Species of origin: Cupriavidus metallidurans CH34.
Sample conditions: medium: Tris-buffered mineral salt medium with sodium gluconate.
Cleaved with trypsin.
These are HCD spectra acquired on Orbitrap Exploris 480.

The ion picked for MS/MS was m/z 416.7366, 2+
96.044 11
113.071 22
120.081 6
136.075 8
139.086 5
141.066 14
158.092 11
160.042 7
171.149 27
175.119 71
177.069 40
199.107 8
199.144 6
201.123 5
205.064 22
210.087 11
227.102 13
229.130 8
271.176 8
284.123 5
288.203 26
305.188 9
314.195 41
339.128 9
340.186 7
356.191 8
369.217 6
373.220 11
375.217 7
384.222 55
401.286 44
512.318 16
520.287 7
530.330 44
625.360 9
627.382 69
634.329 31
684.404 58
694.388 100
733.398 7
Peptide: VVNFPTR
Estimated confidence: almost certain, 99%
Chemical formula: C38H61N11O10
Mass error: -2.0 ppm
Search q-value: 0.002
From protein: DNA 3'-5' helicase (uvrD, Q1LK20)
Organism: Cupriavidus metallidurans
Fragment ions:
96.044 11 unknown
113.071 22 unknown
120.081 6 F immonium
136.075 8 unknown
139.086 5 unknown
141.066 14 unknown
158.092 11 y1-NH3
160.042 7 unknown
171.149 27 a2
175.119 71 y1
177.069 40 unknown
199.107 8 unknown
199.144 6 b2
201.123 5 unknown
205.064 22 unknown
210.087 11 unknown
227.102 13 unknown
229.130 8 unknown
271.176 8 unknown
284.123 5 unknown
288.203 26 unknown
305.188 9 unknown
314.195 41 unknown
339.128 9 unknown
340.186 7 unknown
356.191 8 y3-NH3
369.217 6 unknown
373.220 11 y3
375.217 7 unknown
384.222 55 unknown
401.286 44 unknown
512.318 16 unknown
520.287 7 y4
530.330 44 unknown
625.360 9 unknown
627.382 69 unknown
634.329 31 y5
684.404 58 unknown
694.388 100 unknown
733.398 7 y6